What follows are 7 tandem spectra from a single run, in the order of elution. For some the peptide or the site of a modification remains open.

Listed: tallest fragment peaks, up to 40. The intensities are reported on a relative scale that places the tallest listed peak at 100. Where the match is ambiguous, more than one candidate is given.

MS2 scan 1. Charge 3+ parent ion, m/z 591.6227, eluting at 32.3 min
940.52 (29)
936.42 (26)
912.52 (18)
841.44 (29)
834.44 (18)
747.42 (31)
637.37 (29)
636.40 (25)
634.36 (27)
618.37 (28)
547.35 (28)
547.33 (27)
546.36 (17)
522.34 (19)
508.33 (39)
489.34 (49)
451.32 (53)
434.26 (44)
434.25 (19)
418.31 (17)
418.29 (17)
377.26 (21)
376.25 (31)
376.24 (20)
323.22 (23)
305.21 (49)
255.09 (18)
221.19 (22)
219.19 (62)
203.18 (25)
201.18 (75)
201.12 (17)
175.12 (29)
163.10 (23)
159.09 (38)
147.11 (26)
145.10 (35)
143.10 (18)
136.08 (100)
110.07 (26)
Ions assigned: 175.12: y1, 936.42: y7, 434.26: b1, 547.33: b2, 618.37: b3, 747.42: b4-H2O, 136.08: Y immonium, 159.09: W immonium, 305.21: whole tag
Rank 1: (itraq8)-EIAFAPYGEEWR picked at isotope +1, 0.65; (itraq8)-DFYDQYDAK(itraq8), 0.10
Different peptides fit this precursor.
Observed mass: 1771.846 Da (M+1 peak)

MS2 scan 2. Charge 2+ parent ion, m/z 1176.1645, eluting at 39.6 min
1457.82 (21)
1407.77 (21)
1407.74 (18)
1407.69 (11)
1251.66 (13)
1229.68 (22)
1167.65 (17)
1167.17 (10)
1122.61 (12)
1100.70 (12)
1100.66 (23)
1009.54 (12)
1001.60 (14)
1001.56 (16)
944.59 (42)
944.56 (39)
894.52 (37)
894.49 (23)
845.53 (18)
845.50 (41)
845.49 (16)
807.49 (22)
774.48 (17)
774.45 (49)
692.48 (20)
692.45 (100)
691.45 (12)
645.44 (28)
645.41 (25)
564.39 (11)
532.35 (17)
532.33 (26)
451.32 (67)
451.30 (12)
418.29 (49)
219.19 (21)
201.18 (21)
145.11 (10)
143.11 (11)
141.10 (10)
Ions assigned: 451.32: y1, 564.39: y2, 692.45: y4, 807.49: y5, 894.52: y6, 1009.54: y7, 1122.61: y8, 1251.66: y9, 1407.77: y11, 418.29: b1, 532.35: b2, 645.44: b3, 774.45: b4, 845.50: b5, 944.56: b6, 1001.60: b7, 1100.66: b8, 1229.68: b9, 1457.82: b11, 1167.17: parent-H2O^2, 1167.65: parent-NH3^2
Rank 1: (itraq8)-LNLEAVGVELDSN(deam)GAIK(itraq8), 0.90
Mass error: -2.6 ppm; Observed mass: 2350.314 Da

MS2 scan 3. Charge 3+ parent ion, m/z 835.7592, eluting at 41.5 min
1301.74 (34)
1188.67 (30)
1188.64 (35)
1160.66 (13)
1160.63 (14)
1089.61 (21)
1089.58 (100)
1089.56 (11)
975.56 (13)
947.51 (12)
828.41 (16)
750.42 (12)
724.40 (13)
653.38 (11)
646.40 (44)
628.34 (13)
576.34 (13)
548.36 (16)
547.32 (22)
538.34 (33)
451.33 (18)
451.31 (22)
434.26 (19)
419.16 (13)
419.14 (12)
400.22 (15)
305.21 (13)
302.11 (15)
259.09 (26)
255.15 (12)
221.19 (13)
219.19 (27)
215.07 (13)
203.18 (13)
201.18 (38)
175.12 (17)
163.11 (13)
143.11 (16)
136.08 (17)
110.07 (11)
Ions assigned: 175.12: y1, 400.22: y4, 628.34: y6, 828.41: y8, 434.26: b1, 547.32: b2, 646.40: b3, 947.51: b6, 255.15: y2-NH3, 302.11: int PGM(ox), 419.16: int TGME, 305.21: whole tag
Rank 1: (itraq8)-EIVPGM(ox)IVTGMEVAEIDGAPR picked at isotope +1, 0.80
Observed mass: 2504.256 Da (M+1 peak)

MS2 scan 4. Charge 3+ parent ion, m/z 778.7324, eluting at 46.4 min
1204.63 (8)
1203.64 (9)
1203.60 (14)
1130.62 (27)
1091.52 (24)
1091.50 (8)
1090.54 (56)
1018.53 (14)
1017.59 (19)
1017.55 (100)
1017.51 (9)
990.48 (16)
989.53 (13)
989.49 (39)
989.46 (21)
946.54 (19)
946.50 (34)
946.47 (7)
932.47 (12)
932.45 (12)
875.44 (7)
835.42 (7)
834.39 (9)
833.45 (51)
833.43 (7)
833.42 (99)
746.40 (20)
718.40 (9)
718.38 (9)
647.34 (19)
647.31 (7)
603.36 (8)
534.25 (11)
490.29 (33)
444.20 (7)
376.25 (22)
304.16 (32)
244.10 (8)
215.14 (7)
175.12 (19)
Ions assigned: 175.12: y1, 304.16: y2, 534.25: y4, 647.34: y5, 746.40: y6, 875.44: y7, 932.47: y8, 989.49: y9, 1090.54: y10, 1203.64: y11, 376.25: b1, 490.29: b2, 718.40: b4, 833.43: b5, 946.50: b6, 1017.55: b7, 1130.62: b8, 215.14: int LT, 244.10: int GGE, 990.48: y9 13C, 1091.52: y10 13C, 1204.63: y11 13C
Rank 1: (itraq8)-ANLDDLAILTGGEVITEER picked at isotope +1, 0.85
Observed mass: 2333.175 Da (M+1 peak)

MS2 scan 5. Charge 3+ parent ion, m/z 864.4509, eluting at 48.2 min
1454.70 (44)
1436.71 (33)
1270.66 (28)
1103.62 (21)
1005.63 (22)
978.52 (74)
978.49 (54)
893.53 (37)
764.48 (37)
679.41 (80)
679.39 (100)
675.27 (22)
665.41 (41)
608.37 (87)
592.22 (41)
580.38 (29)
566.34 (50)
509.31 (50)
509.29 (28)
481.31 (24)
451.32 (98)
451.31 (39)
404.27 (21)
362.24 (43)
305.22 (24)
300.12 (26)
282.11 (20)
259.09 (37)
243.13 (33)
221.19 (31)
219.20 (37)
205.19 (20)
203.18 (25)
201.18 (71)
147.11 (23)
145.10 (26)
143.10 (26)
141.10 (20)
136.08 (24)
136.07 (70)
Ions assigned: 451.32: y1, 665.41: y3, 764.48: y4, 893.53: y5, 362.24: b1, 509.31: b2, 608.37: b3, 679.41: b4, 978.52: b7, 481.31: a2, 580.38: a3, 243.13: int IE, 282.11: int PSD-H2O, 300.12: int PSD, 305.22: whole tag
Rank 1: (itraq8)-GFVAPSDYETTLIEVVDK(itraq8), 0.99
Mass error: -26.3 ppm; Observed mass: 2590.331 Da

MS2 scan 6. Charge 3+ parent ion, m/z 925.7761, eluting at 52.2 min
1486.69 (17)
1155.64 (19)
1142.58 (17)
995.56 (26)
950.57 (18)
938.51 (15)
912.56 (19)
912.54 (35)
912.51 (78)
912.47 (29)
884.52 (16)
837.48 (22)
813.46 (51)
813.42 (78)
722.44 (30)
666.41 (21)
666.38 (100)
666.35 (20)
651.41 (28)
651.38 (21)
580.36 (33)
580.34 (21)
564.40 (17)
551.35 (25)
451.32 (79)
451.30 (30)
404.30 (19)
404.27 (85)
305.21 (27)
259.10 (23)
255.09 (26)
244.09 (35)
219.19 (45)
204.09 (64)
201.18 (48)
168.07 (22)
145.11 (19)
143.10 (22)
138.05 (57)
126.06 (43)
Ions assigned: 451.32: y1, 580.36: y2, 651.38: y3, 722.44: y4, 837.48: y5, 938.51: y6, 995.56: y7, 1142.58: y8, 404.27: b1, 551.35: b2, 666.38: b3, 813.46: b4, 912.51: b5, 1155.64: b7, 1486.69: b10, 884.52: a5, 244.09: int N(deam)Q, 305.21: whole tag
Rank 1: (itraq8)-VFDFVN(deam)QESDFFGTDAAEK(itraq8), 0.50; (itraq8)-VFDFVNQ(deam)ESDFFGTDAAEK(itraq8), 0.35; (itraq8)-VFDFVNQESDFFGTDAAEK(itraq8) picked at isotope +1, 0.10
Observed mass: 2774.306 Da

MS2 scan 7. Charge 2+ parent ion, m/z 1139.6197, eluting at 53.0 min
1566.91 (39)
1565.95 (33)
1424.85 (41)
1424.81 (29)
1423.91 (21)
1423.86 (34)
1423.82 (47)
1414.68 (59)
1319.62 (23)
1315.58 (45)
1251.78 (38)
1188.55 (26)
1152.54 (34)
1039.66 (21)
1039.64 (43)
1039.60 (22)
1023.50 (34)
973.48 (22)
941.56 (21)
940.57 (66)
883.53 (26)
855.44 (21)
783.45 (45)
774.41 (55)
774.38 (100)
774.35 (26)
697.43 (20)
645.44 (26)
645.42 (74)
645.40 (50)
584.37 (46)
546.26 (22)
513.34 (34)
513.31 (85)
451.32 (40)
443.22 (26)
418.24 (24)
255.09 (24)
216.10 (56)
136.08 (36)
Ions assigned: 513.31: y5, 584.37: y6, 697.43: y7, 883.53: y9, 940.57: y10, 1039.64: y11, 1251.78: y13, 1423.82: y15, 216.10: b2, 443.22: b4, 855.44: b8, 1424.81: y15 13C
Rank 1: TNLNPSEVGDIVVGSVLAPGALR, 0.90
Mass error: -3.5 ppm; Protein: acetyl-CoA C-acyltransferase (PKT, A0A0R4UXQ1); Observed mass: 2277.225 Da

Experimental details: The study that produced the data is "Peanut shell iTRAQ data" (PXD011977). Sample species: Arachis hypogaea. Proteins were cut into peptides with trypsin. Mass spectrometer: TripleTOF 5600.